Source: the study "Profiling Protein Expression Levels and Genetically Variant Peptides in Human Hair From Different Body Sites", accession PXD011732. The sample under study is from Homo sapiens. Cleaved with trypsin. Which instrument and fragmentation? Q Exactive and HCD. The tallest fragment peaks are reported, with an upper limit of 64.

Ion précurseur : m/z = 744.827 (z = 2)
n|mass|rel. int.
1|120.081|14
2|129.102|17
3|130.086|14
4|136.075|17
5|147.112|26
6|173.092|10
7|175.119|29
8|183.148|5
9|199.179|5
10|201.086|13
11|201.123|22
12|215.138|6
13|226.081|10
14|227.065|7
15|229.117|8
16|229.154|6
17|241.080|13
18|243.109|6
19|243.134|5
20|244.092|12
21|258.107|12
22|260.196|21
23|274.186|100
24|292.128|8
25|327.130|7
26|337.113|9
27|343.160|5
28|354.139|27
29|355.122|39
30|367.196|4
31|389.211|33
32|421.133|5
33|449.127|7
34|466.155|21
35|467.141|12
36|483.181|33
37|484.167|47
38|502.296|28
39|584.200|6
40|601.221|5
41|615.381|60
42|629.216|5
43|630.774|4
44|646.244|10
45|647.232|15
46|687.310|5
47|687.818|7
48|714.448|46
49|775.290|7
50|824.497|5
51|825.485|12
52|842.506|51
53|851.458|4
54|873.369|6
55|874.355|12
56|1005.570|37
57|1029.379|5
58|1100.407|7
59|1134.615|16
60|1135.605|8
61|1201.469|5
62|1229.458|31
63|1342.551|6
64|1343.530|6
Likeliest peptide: DLNM[Oxidation]DC[Carbamidomethyl]IIAEIK with a potassium ion in place of a proton (+37.956 Da); the site is not settled, probability 40%
Precursor neutral mass: 1487.639 Da
Peaks accounted for:
129.102 → y1-H2O+
130.086 → y1-NH3+
147.112 → y1+
201.123 → a2+
229.117 → b2+
260.196 → y2+
343.160 → b3+
630.774 → y10++
687.310 → y11++
687.818 → y11++ M+1
1029.379 → b8+
1100.407 → b9+
1229.458 → b10+
1342.551 → b11+